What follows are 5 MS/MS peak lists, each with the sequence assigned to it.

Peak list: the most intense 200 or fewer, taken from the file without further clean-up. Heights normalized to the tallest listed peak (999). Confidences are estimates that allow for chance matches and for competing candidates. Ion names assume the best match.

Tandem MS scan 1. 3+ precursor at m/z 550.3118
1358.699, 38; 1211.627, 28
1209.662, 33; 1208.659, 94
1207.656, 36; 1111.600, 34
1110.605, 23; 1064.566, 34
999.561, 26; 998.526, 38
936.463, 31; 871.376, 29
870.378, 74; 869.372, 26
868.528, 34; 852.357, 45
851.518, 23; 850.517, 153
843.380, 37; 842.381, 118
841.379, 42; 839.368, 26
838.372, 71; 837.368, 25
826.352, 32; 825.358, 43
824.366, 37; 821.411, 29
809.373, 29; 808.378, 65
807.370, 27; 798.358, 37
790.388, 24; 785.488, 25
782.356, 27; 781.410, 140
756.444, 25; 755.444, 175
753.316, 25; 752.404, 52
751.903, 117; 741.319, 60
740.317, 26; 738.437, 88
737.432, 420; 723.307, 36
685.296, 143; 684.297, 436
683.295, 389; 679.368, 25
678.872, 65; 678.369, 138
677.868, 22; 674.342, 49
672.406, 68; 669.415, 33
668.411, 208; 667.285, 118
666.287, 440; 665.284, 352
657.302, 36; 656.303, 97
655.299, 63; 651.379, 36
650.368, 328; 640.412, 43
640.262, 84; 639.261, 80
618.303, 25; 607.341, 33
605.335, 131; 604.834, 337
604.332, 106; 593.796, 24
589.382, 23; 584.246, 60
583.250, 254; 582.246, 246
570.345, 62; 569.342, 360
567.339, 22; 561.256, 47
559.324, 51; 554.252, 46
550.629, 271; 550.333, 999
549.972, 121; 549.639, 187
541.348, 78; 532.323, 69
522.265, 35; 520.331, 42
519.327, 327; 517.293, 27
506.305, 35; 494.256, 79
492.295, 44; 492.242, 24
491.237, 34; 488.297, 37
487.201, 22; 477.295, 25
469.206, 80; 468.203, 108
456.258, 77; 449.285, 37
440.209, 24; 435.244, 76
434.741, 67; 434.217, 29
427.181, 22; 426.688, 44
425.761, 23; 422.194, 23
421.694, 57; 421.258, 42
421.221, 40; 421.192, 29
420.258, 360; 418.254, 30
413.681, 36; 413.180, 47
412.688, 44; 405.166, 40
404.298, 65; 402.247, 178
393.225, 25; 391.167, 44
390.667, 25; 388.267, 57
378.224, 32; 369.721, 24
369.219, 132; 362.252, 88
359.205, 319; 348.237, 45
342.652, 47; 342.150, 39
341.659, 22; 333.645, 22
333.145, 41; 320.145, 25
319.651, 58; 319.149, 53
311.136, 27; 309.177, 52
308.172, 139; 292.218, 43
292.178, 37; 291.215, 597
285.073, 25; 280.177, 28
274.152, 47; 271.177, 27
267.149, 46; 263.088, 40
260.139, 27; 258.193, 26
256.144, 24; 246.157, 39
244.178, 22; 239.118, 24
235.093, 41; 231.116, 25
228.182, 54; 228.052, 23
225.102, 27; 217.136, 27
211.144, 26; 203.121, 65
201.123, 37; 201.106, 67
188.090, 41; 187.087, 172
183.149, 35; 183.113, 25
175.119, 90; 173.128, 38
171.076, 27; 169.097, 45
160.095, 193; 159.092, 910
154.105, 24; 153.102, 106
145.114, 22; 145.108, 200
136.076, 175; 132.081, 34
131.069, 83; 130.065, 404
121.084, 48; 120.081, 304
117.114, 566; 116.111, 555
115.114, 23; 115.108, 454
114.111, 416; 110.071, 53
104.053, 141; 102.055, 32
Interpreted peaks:
- imm(E), 102.055
- imm(M), 104.053
- tag reporter, 114.111
- tag reporter, 115.108
- tag reporter, 115.114
- tag reporter, 116.111
- tag reporter, 117.114
- tag ion, 145.108
- b1, 244.178
- y1, 291.215
- y1 M+1, 292.218
- b2, 359.205
- y2-H2O, 402.247
- y2, 420.258
- y2 M+1, 421.258
- b3, 456.258
- y3, 519.327
- y3 M+1, 520.331
- a4, 541.348
- b4, 569.342
- b4 M+1, 570.345
- a5, 640.412
- y4, 650.368
- b5, 668.411
- b5 M+1, 669.415
- b6-H2O, 737.432
- b6-H2O M+1, 738.437
- b6, 755.444
- b6 M+1, 756.444
- y5, 781.410
- b7-H2O, 850.517
- b7-H2O M+1, 851.518
- b7, 868.528
- b8, 999.561
Shortlist:
1. [iTRAQ4plex]-VDPLVSLMMVEK[iTRAQ4plex] (99%)
From protein: 26S proteasome regulatory subunit 8 (Psmc5, P62196)
Observed mass: 1647.914 Da

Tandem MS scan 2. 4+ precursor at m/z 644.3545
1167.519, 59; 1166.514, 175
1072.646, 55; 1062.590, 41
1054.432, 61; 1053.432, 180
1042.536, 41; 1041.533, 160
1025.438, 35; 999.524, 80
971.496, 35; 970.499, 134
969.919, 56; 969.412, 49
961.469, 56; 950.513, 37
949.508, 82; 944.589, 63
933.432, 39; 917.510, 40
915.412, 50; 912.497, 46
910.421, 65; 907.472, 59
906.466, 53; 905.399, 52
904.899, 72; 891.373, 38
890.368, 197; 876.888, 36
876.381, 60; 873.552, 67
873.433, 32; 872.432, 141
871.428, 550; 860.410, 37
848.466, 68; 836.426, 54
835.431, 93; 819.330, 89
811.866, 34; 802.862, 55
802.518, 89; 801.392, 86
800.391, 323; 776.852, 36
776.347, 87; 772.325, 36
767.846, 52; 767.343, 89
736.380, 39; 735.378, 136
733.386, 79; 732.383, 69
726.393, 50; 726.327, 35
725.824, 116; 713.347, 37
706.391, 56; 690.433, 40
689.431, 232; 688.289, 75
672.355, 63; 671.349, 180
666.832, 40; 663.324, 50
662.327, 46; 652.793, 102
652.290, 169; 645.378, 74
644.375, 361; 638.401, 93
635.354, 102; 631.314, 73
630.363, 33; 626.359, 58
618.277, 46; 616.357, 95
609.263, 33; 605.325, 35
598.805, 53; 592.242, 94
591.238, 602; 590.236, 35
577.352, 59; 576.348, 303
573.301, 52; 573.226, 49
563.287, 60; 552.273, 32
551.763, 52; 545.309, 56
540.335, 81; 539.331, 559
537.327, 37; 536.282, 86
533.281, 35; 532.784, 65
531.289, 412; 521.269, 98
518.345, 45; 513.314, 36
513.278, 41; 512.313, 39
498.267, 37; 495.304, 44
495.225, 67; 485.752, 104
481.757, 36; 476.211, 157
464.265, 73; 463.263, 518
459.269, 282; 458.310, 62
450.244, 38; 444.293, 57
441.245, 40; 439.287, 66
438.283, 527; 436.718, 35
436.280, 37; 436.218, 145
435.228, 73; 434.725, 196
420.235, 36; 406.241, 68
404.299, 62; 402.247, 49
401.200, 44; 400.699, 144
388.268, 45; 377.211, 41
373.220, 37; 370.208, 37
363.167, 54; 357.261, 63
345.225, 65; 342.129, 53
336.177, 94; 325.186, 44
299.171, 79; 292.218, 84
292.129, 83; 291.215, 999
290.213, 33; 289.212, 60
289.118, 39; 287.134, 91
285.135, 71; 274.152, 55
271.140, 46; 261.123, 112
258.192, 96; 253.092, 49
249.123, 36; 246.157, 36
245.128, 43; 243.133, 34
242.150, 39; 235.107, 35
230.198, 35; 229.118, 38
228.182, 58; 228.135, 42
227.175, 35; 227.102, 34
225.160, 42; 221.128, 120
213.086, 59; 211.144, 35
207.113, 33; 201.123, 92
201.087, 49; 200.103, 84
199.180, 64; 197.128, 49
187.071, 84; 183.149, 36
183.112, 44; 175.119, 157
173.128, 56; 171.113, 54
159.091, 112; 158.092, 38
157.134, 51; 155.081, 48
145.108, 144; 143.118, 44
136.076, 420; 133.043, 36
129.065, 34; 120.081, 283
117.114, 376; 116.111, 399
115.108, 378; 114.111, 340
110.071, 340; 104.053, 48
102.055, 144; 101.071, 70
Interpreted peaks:
- imm(Q), 101.071
- imm(E), 102.055
- tag reporter, 114.111
- tag reporter, 115.108
- tag reporter, 116.111
- tag reporter, 117.114
- imm(Y), 136.076
- tag ion, 145.108
- internal GAA, 200.103
- internal AVA, 242.150
- internal QAA, 271.140
- y1, 291.215
- internal AYG, 292.129
- y1 M+1, 292.218
- internal AVQ, 299.171
- internal INP, 325.186
- internal PDE, 342.129
- b2, 345.225
- internal AYGA, 363.167
- internal AAVQ, 370.208
- y2, 406.241
- b3, 459.269
- y3, 463.263
- y3 M+1, 464.265
- y4, 576.348
- y4 M+1, 577.352
- b5, 671.349
- b5 M+1, 672.355
- y5, 689.431
- y5 M+1, 690.433
- b6, 800.391
- b6 M+1, 801.392
- y6, 802.518
- b7, 871.428
- b7 M+1, 872.432
- b7 M+2, 873.433
- y7, 873.552
- y8, 944.589
- b8, 970.499
- b8 M+1, 971.496
- b9, 1041.533
- b9 M+1, 1042.536
- y9, 1072.646
Shortlist:
1. [iTRAQ4plex]-SINPDEAVAYGAAVQAAILIGDK[iTRAQ4plex] (99%)
Observed mass: 2573.389 Da

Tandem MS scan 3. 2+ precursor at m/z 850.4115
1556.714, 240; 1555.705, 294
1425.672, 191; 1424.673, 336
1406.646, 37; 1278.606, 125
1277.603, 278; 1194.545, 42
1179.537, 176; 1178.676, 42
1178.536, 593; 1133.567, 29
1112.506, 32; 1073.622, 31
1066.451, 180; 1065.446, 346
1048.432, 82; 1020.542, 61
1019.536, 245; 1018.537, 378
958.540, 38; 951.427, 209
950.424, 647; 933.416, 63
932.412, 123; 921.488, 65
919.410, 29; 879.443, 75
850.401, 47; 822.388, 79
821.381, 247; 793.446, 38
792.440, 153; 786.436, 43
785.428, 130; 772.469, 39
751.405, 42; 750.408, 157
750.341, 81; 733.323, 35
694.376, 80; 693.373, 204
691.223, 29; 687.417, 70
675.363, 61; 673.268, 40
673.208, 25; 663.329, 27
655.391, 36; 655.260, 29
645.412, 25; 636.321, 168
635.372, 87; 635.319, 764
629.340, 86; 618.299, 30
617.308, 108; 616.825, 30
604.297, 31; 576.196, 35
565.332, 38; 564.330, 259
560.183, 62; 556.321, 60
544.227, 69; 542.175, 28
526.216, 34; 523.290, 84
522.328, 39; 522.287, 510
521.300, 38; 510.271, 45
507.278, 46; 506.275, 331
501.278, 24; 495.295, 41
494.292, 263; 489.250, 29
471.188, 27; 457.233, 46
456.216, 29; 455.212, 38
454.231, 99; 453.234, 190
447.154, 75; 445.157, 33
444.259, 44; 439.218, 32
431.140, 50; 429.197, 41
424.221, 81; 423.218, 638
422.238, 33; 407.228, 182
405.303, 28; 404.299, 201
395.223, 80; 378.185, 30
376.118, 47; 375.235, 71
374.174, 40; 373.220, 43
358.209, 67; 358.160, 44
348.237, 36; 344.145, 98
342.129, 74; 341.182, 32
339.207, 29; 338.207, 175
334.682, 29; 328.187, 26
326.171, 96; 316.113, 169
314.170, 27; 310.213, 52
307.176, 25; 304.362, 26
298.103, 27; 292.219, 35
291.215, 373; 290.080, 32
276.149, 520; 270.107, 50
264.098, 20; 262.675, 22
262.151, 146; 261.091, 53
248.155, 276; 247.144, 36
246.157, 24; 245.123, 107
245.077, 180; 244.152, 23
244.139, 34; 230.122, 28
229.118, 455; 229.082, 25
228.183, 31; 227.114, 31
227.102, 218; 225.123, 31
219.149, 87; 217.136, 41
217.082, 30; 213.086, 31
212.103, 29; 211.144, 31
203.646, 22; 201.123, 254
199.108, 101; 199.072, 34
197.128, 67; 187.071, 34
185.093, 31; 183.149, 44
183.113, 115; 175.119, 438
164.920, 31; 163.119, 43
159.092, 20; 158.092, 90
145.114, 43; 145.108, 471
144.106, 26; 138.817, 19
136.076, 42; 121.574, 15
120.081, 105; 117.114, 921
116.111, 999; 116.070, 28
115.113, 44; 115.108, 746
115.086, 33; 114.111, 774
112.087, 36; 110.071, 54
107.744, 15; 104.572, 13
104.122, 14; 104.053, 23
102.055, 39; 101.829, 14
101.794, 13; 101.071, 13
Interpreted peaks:
- imm(E), 102.055
- imm(M), 104.053
- imm(R-NH3), 112.087
- tag reporter, 114.111
- tag reporter, 115.108
- tag reporter, 115.113
- tag reporter, 116.111
- tag reporter, 117.114
- imm(F), 120.081
- tag ion, 145.108
- y1-NH3, 158.092
- y1, 175.119
- internal LS-H2O, 183.113
- internal AD, 187.071
- internal LS, 201.123
- internal DE-CO, 217.082
- internal FV-CO, 219.149
- internal LD, 229.118
- internal LD M+1, 230.122
- y2-H2O, 244.139
- internal DE, 245.077
- y2-NH3, 245.123
- internal FV, 247.144
- a1, 248.155
- internal EM, 261.091
- y2, 262.151
- b1, 276.149
- internal DEA-H2O, 298.103
- internal DEA, 316.113
- internal VLD, 328.187
- internal LDE, 358.160
- y3-NH3, 358.209
- internal EML, 374.174
- y3, 375.235
- internal DEM, 376.118
- a2, 395.223
- b2, 423.218
- b2 M+1, 424.221
- internal LDEA, 429.197
- internal DEAD, 431.140
- internal EADE, 445.157
- internal ADEM, 447.154
- y4-NH3, 489.250
- a3, 494.292
- a3 M+1, 495.295
- y4, 506.275
- y4 M+1, 507.278
- b3, 522.287
- b3 M+1, 523.290
- y5-H2O, 617.308
- y5, 635.319
- b4, 635.372
- y5 M+1, 636.321
- y6-NH3, 733.323
- y6, 750.341
- y7, 821.381
- y7 M+1, 822.388
- b6, 879.443
- y8-H2O, 932.412
- y8-H2O M+1, 933.416
- y8, 950.424
- y8 M+1, 951.427
- y9-NH3, 1048.432
- y9, 1065.446
- y9 M+1, 1066.451
- y10, 1178.536
- y10 M+1, 1179.537
- b9, 1194.545
- y11, 1277.603
- y11 M+1, 1278.606
- y12, 1424.673
- y12 M+1, 1425.672
Shortlist:
1. [iTRAQ4plex]-MFVLDEADEMLSR (99%)
Observed mass: 1698.808 Da

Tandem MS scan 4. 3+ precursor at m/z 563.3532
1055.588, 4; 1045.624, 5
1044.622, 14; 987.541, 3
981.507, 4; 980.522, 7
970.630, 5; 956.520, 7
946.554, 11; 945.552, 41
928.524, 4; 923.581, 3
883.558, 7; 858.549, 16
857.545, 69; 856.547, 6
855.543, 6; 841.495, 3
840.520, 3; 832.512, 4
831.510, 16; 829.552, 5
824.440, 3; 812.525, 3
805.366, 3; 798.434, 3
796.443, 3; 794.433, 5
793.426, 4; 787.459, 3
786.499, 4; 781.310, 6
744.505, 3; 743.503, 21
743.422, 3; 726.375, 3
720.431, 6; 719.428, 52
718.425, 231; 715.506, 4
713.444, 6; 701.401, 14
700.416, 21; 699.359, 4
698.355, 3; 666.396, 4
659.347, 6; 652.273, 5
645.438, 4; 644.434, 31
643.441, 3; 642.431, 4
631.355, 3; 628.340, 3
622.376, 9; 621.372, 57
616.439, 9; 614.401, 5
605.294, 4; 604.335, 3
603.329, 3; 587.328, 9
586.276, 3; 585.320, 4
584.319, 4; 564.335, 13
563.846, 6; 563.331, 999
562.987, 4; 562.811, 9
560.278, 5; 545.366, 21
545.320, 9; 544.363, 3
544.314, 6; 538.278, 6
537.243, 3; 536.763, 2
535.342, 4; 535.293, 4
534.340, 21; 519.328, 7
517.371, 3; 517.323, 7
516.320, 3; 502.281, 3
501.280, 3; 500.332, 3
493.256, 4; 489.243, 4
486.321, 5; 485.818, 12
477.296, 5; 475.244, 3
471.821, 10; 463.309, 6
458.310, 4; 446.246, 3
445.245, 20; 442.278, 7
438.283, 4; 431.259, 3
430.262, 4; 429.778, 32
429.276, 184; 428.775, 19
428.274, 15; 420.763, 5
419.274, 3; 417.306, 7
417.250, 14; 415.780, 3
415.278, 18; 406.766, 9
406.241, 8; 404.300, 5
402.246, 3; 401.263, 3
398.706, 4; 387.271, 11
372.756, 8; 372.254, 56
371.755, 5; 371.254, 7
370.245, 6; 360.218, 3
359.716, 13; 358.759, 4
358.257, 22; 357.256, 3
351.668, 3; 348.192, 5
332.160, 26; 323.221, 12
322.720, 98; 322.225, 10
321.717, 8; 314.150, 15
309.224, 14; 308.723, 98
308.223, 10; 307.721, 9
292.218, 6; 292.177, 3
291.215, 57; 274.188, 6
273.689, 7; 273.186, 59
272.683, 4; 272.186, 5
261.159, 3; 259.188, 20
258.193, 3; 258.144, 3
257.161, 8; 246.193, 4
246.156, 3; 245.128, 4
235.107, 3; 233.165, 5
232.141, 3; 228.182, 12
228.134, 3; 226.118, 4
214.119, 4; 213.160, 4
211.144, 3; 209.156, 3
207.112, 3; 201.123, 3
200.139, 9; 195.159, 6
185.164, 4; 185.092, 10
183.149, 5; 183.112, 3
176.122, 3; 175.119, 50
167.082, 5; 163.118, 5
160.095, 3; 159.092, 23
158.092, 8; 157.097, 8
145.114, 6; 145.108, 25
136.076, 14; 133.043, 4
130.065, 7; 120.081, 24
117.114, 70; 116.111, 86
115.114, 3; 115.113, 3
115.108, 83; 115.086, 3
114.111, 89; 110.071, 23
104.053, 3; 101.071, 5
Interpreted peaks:
- imm(Q), 101.071
- tag reporter, 114.111
- tag reporter, 115.108
- tag reporter, 115.113
- tag reporter, 115.114
- tag reporter, 116.111
- tag reporter, 117.114
- imm(F), 120.081
- tag ion, 145.108
- internal PS-CO, 157.097
- y1-NH3, 158.092
- internal PS-H2O, 167.082
- y1, 175.119
- y1 M+1, 176.122
- internal IP-CO, 183.149
- internal PS, 185.092
- internal IV-CO, 185.164
- internal QV-CO, 200.139
- internal SF-CO, 207.112
- b1++, 209.156
- internal IP, 211.144
- internal IV, 213.160
- internal VN, 214.119
- internal QV, 228.134
- internal FI-CO, 233.165
- internal SF, 235.107
- y2-NH3, 257.161
- internal FI, 261.159
- b2++, 273.186
- b2++ M+1, 273.689
- internal PSF-H2O, 314.150
- b3++, 322.720
- b3++ M+1, 323.221
- internal PSF, 332.160
- internal SFI, 348.192
- y6++, 359.716
- y6++ M+1, 360.218
- y3-NH3, 370.245
- b4++, 372.254
- b4++ M+1, 372.756
- y3, 387.271
- b1, 417.306
- b5-NH3++, 420.763
- b5++, 429.276
- b5++ M+1, 429.778
- internal IPSF, 445.245
- internal IPSF M+1, 446.246
- b6++, 485.818
- b6++ M+1, 486.321
- a2, 517.371
- y4, 534.340
- y4 M+1, 535.342
- internal PSFIV, 544.314
- b2, 545.366
- a3, 616.439
- y5, 621.372
- y5 M+1, 622.376
- b3, 644.434
- b3 M+1, 645.438
- y6-H2O, 700.416
- y6-NH3, 701.401
- a4, 715.506
- y6, 718.425
- y6 M+1, 719.428
- y6 M+2, 720.431
- b4, 743.503
- b4 M+1, 744.505
- a5, 829.552
- y7, 831.510
- y7 M+1, 832.512
- b5-NH3, 840.520
- b5, 857.545
- b5 M+1, 858.549
- y8-NH3, 928.524
- y8, 945.552
- y8 M+1, 946.554
- b6, 970.630
- y9, 1044.622
- y9 M+1, 1045.624
Shortlist:
1. [iTRAQ4plex]-K[iTRAQ4plex]QVVNIPSFIVR (99%)
From protein: Small ribosomal subunit protein uS4 (Rps9, Q6ZWN5)
Observed mass: 1687.038 Da

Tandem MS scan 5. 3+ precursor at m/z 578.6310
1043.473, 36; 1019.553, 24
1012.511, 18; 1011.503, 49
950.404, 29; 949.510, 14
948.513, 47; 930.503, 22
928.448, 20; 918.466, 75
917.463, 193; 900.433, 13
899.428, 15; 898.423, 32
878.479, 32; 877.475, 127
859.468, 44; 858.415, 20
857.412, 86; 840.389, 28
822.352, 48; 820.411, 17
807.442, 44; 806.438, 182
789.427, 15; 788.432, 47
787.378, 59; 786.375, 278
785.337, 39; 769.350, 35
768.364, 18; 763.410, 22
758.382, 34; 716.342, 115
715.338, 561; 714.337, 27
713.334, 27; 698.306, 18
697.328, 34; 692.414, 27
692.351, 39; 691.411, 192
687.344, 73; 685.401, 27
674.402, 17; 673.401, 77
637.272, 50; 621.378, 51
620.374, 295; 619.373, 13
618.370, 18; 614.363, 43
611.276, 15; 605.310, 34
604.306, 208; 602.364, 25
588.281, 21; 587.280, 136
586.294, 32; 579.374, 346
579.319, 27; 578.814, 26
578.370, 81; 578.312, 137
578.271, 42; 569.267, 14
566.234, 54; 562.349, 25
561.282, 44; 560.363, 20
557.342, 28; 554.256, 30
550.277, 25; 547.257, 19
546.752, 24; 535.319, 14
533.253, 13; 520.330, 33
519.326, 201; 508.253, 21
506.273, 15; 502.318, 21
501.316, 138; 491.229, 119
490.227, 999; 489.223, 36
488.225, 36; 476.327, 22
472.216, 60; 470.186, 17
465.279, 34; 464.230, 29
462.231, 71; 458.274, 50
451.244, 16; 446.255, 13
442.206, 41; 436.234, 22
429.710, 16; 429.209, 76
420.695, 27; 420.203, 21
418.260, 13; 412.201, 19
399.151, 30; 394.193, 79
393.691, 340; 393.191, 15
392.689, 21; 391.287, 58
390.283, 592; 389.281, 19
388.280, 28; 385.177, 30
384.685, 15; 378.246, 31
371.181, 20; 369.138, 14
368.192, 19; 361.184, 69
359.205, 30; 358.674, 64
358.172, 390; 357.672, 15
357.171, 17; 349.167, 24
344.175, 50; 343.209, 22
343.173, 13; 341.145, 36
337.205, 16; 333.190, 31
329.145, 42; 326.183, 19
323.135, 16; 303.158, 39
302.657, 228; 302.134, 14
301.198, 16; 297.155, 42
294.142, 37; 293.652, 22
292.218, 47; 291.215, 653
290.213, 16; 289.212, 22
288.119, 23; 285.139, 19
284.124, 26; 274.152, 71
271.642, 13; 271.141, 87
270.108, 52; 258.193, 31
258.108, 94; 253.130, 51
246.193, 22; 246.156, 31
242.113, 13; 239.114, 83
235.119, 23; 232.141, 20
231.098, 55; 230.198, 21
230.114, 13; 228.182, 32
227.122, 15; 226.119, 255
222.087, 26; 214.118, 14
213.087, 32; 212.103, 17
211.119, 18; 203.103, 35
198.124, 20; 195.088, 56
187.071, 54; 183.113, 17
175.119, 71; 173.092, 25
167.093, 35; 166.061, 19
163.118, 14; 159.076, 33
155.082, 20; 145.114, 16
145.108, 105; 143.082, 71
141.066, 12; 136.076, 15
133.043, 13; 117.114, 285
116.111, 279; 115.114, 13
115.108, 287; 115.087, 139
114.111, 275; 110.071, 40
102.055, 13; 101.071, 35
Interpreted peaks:
- imm(Q), 101.071
- imm(E), 102.055
- tag reporter, 114.111
- internal AA-CO, 115.087
- tag reporter, 115.108
- tag reporter, 115.114
- tag reporter, 116.111
- tag reporter, 117.114
- internal AA, 143.082
- tag ion, 145.108
- internal AT-H2O, 155.082
- internal AD-CO, 159.076
- internal AT, 173.092
- internal AD, 187.071
- internal PQ-CO, 198.124
- internal TE-CO, 203.103
- internal TE-H2O, 213.087
- internal AAA, 214.118
- internal PQ, 226.119
- internal PQ M+1, 227.122
- internal TE, 231.098
- a1, 246.156
- internal AAD, 258.108
- internal DAT-H2O, 270.108
- internal QAA, 271.141
- b1, 274.152
- internal ATE-H2O, 284.124
- internal DAT, 288.119
- y1, 291.215
- y1 M+1, 292.218
- internal PQA, 297.155
- internal ATE, 302.134
- internal AAAD, 329.145
- a2, 333.190
- y5-H2O++, 337.205
- b2-H2O, 343.173
- b2, 361.184
- internal PQAA, 368.192
- y2, 390.283
- y2 M+1, 391.287
- a3, 462.231
- b3-H2O, 472.216
- b3, 490.227
- b3 M+1, 491.229
- y3-H2O, 501.316
- y3-H2O M+1, 502.318
- y3, 519.326
- y3 M+1, 520.330
- internal PQAAAD, 554.256
- b4-H2O, 569.267
- b4, 587.280
- b4 M+1, 588.281
- y4-H2O, 602.364
- y4, 620.374
- y4 M+1, 621.378
- y5-H2O, 673.401
- y5-H2O M+1, 674.402
- a5, 687.344
- y5, 691.411
- y5 M+1, 692.414
- b5-H2O, 697.328
- b5-NH3, 698.306
- b5, 715.338
- b5 M+1, 716.342
- a6, 758.382
- b6-H2O, 768.364
- b6-NH3, 769.350
- b6, 786.375
- b6 M+1, 787.378
- y6-H2O, 788.432
- y6, 806.438
- y6 M+1, 807.442
- b7-NH3, 840.389
- b7, 857.412
- b7 M+1, 858.415
- y7-H2O, 859.468
- y7, 877.475
- y7 M+1, 878.479
- b8, 928.448
- y8-H2O, 930.503
- y8, 948.513
- y8 M+1, 949.510
- y9, 1019.553
- b9, 1043.473
Shortlist:
1. [iTRAQ4plex]-ESEPQAAADATEVK[iTRAQ4plex] (99%)
From protein: Brain acid soluble protein 1 (Basp1, Q91XV3)
Observed mass: 1732.871 Da

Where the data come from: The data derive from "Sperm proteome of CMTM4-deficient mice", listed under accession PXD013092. The biological material was derived from Mus musculus. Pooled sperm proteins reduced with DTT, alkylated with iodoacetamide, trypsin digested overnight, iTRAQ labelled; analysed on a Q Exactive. The protein sample was treated with trypsin for digestion. MS instrument: Q Exactive.